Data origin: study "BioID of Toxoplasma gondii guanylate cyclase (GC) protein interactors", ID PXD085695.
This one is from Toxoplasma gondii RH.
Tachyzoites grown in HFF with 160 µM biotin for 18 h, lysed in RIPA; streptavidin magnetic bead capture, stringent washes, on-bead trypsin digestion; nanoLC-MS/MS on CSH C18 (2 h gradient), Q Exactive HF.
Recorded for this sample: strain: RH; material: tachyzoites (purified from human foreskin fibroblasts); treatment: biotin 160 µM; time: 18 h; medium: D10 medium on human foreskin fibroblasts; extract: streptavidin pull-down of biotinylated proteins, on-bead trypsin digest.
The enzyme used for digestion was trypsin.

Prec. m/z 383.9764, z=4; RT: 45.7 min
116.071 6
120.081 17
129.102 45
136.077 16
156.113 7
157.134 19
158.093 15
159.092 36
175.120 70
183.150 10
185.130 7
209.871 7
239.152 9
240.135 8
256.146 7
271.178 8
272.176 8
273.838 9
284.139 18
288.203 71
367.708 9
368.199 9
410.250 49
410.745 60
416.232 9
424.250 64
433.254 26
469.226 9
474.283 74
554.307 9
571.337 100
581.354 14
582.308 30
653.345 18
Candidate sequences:
1) QKQNRPIPPWIR (fairly confident)
PTMs: none
Intensity explained: 60%
Bond coverage: 5 of 11
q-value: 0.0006
Observed mass: 1531.876 Da
Order taken from the database: Q1-I7
Labelled peaks:
116.071 6 unassigned
120.081 17 unassigned
129.102 45 unassigned
136.077 16 unassigned
156.113 7 unassigned
157.134 19 unassigned
158.093 15 y1-NH3
159.092 36 imm W
175.120 70 y1
183.150 10 unassigned
185.130 7 unassigned
209.871 7 unassigned
239.152 9 b2-H2O
240.135 8 b2-NH3
256.146 7 internal PW-CO
271.178 8 y2-NH3
272.176 8 unassigned
273.838 9 unassigned
284.139 18 internal PW
288.203 71 y2
367.708 9 b6-H2O++
368.199 9 unassigned
410.250 49 unassigned
410.745 60 unassigned
416.232 9 unassigned
424.250 64 b7-H2O++
433.254 26 b7++
469.226 9 unassigned
474.283 74 y3
554.307 9 y4-NH3
571.337 100 y4
581.354 14 unassigned
582.308 30 unassigned
653.345 18 unassigned